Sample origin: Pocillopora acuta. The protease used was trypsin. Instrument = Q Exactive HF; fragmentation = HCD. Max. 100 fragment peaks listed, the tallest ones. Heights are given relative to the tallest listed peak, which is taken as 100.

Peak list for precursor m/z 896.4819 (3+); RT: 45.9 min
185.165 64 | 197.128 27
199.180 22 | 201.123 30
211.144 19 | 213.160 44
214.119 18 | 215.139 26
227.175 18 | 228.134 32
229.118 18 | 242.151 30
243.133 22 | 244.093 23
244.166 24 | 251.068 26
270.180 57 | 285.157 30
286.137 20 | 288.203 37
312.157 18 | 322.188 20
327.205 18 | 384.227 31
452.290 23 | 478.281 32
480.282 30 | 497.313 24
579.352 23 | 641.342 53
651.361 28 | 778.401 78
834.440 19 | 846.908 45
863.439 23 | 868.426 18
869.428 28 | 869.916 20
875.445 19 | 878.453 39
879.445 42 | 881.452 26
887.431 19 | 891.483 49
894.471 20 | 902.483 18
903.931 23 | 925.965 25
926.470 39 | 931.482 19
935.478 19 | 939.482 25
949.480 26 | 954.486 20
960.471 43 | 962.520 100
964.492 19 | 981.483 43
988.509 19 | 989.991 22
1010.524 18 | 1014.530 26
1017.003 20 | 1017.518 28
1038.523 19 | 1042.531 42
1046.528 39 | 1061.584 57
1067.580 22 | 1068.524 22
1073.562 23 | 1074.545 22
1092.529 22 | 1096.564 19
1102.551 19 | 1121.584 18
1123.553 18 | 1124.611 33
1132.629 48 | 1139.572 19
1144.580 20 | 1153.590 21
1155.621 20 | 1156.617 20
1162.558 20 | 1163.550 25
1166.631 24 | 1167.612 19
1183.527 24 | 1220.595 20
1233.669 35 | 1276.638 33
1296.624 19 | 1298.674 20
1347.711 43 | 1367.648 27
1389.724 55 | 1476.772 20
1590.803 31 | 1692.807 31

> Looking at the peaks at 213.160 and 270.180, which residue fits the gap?
A residue mass of 57.021, that of glycine (G), matches the observed gap of 57.020.

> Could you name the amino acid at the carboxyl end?
That is arginine (R).

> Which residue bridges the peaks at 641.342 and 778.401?
The separation is 137.059, consistent with histidine (H) at residue mass 137.059.

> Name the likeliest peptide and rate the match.
LVGLNVLQLM[Oxidation]NENTAVALHYGVFR
Conf.: 99%
Next best: none found

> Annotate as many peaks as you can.
322.188  y2
478.281  y4
641.342  y5
778.401  y6
891.483  y7
962.520  y8
1061.584  y9
1132.629  y10
1233.669  y11
1347.711  y12
1476.772  y13
1590.803  y14
869.428  y15 2+
925.965  y16 2+
989.991  y17 2+
1046.528  y18 2+
213.160  b2
270.180  b3
497.313  b5
981.483  y17-NH3 2+
1014.530  y18-CH4SO 2+
1144.580  y20-NH3 2+
480.282  b5-NH3
579.352  b6-NH3
1096.564  b20-H2O 2+
185.165  a2
242.151  internal AVA
285.157  internal GLN
327.205  internal LNV
384.227  internal VGLN
926.470  y16 2+ iso1

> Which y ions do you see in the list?
y2, y4, y5, y6, y7, y8, y9, y10, y11, y12, y13, y14, y15, y16, y17 and y18.

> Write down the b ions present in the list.
b2, b3 and b5.